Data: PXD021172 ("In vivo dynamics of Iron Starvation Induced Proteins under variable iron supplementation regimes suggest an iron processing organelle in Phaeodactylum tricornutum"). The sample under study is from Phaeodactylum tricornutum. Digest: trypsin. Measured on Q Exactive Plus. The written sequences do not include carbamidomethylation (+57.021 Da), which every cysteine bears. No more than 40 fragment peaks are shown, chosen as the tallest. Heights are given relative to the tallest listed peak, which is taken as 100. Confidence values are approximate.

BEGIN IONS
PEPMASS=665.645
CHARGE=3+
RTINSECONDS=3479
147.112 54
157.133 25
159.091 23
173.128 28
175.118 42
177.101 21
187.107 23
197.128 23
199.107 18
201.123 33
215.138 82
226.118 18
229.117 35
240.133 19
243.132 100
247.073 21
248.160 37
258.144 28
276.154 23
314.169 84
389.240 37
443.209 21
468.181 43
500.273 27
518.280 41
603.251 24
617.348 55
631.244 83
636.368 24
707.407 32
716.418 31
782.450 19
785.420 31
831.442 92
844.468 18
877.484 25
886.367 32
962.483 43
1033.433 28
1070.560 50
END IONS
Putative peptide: TDHNYPTGFMDVVELEK, confident
Matched intensity: 69%
Bond coverage: 11 of 16
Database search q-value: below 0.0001
Protein match: 40S ribosomal protein S4 (PHATRDRAFT_17324, B7FNY3)
Position in protein: 78-94
Measured neutral mass: 1993.913 Da
Order not shown by the fragments: T1-N4, P6-G8
Ion assignments:
ion	m/z
y1 +K	147.11
y2 +E	276.15
y3 +L	389.24
y4 +E	518.28
y5 +V	617.35
y6 +V	716.42
y7 +D	831.44
y8 +M	962.48
b4	468.18
b5 +Y	631.24
b8 +PTG	886.37
b9 +F	1033.43
y2-H2O	258.14
y4-H2O	500.27
a5	603.25
internal PT	199.11
internal VE-CO	201.12
internal EL-CO	215.14
internal VE	229.12
internal EL	243.13
internal MD	247.07
internal DVV	314.17
internal DVVE	443.21